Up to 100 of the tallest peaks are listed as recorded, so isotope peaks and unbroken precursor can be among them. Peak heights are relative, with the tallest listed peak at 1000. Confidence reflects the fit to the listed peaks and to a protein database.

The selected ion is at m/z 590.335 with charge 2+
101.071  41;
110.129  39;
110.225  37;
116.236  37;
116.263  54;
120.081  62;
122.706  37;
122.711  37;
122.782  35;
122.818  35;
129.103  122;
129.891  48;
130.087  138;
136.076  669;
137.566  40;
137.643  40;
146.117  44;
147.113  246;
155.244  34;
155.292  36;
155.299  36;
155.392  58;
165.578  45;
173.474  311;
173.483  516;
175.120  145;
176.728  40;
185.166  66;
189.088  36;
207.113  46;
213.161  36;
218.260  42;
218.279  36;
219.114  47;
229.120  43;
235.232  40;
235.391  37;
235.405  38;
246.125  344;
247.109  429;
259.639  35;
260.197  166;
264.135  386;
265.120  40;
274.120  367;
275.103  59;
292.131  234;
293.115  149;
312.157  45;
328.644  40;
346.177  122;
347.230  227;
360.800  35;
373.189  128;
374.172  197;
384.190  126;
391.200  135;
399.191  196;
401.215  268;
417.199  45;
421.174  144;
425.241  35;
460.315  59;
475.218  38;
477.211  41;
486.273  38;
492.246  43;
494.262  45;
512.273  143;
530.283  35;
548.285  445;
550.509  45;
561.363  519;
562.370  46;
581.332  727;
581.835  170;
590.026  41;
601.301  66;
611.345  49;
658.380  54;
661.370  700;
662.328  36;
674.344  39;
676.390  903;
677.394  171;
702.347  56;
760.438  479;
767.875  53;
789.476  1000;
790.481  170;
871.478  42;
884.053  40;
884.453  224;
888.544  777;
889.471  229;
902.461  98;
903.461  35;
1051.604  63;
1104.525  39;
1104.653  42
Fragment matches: 789.476 = y7, 676.390 = y6, 888.544 = y8, 581.332 = p-18^2, 136.076 = immonium Y, 561.363 = y5, 264.135 = a2, 274.120 = b2-18, 147.113 = y1, 292.131 = b2, 347.230 = y3, 374.172 = b3-17, 677.394 = y6+i, 581.835 = p-18^2+i, 790.481 = y7+i, 260.197 = y2, 130.087 = y1-17, 391.200 = b3, 373.189 = b3-18, 129.103 = y1-18, 902.461 = b8-18, 601.301 = b5-18, 185.166 = VI-28 internal, 1051.604 = y9, 460.315 = y4, 275.103 = b2-17, 702.347 = b6-18, 658.380 = y6-18, 562.370 = y5+i, 417.199 = DTLS internal, 229.120 = ID internal, 101.071 = a1, 486.273 = b4-18, 213.161 = VI internal, 903.461 = b8-18+i
Possible identities:
- QYVIDTLSIK | very strong
Modifications: none
Chemical formula: C54H90N12O17
Calculated mass: 1178.6547 Da
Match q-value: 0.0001
Taxon: Nitratidesulfovibrio vulgaris
Order not fixed by the main ion series: none
Likely interfering peptide: AGYEVLFPER (2+), giving 175.120 = y1, 401.215 = y3, 421.174 = b4, 548.285 = y4, 661.370 = y5, 760.438 = y6

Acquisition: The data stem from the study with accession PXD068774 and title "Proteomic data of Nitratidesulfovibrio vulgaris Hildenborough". The sample was sourced from Nitratidesulfovibrio vulgaris str. Hildenborough. Conditions of this sample: strain: Hildenborough DSM 644; material: whole cell pellet; treatment: no sulfamethoxazole; dose: 0 µM; medium: hydrogen, acetate, sulfate; time: day 31, late stationary phase; extract: tryptic digest of crude extract. The protease here was trypsin. Instrument used: Orbitrap Fusion. Fragmentation used: HCD.